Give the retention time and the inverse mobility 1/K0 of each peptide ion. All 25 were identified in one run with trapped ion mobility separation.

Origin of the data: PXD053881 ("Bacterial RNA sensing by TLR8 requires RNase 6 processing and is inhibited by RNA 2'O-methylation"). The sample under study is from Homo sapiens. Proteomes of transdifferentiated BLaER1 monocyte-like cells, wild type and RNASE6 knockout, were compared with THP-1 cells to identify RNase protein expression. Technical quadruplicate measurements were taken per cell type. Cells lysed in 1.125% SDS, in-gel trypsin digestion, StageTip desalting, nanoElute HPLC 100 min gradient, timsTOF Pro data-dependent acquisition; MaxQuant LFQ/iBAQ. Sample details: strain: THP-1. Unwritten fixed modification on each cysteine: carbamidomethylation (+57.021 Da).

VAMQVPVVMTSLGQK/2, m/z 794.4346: 72.1 min, 1/K0 1.027
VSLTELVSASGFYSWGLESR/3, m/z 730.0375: 85.2 min, 1/K0 0.926
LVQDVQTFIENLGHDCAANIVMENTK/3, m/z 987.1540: 88.1 min, 1/K0 1.042
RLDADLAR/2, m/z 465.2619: 12.6 min, 1/K0 0.832
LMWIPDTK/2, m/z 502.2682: 62.3 min, 1/K0 0.817
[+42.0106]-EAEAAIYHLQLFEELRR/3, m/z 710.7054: 81.4 min, 1/K0 0.930
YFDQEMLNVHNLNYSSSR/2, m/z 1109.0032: 64.4 min, 1/K0 1.216
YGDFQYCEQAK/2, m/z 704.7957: 29.2 min, 1/K0 0.961
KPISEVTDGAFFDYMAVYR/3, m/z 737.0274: 79.8 min, 1/K0 0.895
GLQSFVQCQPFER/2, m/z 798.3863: 63.7 min, 1/K0 1.015
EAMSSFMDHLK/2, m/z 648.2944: 50.8 min, 1/K0 0.946
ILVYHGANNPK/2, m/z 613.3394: 12.6 min, 1/K0 0.949
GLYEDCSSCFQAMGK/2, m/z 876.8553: 50.2 min, 1/K0 1.075
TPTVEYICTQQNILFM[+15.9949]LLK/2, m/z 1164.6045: 91.1 min, 1/K0 1.266
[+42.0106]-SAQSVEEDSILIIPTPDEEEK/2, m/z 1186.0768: 85.9 min, 1/K0 1.274
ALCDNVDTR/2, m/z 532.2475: 12.8 min, 1/K0 0.850
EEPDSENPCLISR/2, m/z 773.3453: 30.3 min, 1/K0 0.999
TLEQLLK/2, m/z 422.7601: 28.8 min, 1/K0 0.787
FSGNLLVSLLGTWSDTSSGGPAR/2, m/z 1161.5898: 94.0 min, 1/K0 1.267
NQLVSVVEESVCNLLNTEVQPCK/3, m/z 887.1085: 94.2 min, 1/K0 0.977
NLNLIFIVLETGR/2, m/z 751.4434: 93.0 min, 1/K0 0.973
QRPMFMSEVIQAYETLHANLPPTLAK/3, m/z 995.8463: 89.7 min, 1/K0 1.157
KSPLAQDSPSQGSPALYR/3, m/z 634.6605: 31.1 min, 1/K0 0.847
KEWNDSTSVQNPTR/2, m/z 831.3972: 16.1 min, 1/K0 1.010
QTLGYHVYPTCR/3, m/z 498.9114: 27.4 min, 1/K0 0.849